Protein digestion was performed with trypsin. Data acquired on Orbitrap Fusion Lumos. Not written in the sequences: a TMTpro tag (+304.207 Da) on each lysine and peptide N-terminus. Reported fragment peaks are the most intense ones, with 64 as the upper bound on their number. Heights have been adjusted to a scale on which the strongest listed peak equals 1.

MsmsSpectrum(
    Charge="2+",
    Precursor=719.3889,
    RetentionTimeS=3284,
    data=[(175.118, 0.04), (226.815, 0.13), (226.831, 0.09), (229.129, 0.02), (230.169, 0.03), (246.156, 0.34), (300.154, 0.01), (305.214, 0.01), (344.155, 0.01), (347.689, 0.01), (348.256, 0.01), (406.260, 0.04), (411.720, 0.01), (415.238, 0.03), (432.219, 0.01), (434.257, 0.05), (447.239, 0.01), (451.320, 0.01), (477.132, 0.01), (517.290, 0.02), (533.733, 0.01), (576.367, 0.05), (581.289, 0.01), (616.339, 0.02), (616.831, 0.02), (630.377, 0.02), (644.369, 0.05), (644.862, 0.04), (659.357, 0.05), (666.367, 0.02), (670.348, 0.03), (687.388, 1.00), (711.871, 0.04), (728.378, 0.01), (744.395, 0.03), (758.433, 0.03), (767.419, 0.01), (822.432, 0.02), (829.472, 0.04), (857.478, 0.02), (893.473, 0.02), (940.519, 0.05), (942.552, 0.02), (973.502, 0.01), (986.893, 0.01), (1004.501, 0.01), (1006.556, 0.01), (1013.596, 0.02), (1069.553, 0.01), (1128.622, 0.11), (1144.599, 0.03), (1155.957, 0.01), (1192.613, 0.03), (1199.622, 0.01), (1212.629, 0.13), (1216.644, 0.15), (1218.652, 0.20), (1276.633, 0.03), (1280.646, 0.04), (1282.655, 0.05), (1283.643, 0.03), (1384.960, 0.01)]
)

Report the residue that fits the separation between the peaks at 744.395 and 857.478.
Difference 113.083, in line with leucine or isoleucine (L/I) (residue mass 113.084).

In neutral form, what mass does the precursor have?
Subtract 1.00728 from the m/z and multiply the result by 2: 1436.763 Da.

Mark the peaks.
[(175.118, "y1"), (246.156, "y2"), (432.219, "y4"), (616.339, "y6"), (744.395, "y7"), (857.478, "y8"), (1004.501, "y9"), (434.257, "b1"), (581.289, "b2"), (822.432, "b4"), (893.473, "b5"), (1006.556, "b6"), (1192.613, "b8"), (229.129, "y2-17"), (344.155, "y3-17"), (940.519, "y9-64"), (517.290, "b2-64"), (630.377, "b3-64"), (758.433, "b4-64"), (829.472, "b5-64"), (942.552, "b6-64"), (1013.596, "b7-64"), (1128.622, "b8-64"), (406.260, "a1"), (687.388, "prec-64^2"), (305.214, "tag ion")]

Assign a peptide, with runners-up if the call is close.
EM(+15.99)IQALADAR
How sure: 99%
Next best: none close

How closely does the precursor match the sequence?
The mass error is +1.0 ppm, as the calculated m/z is 719.3882.

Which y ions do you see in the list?
y1, y2, y4, y6, y7, y8 and y9.

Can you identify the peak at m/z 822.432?
The ion b4 accounts for m/z 822.432: the first 4 residues (EMIQ), charge 1+.

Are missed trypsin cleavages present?
The peptide contains none.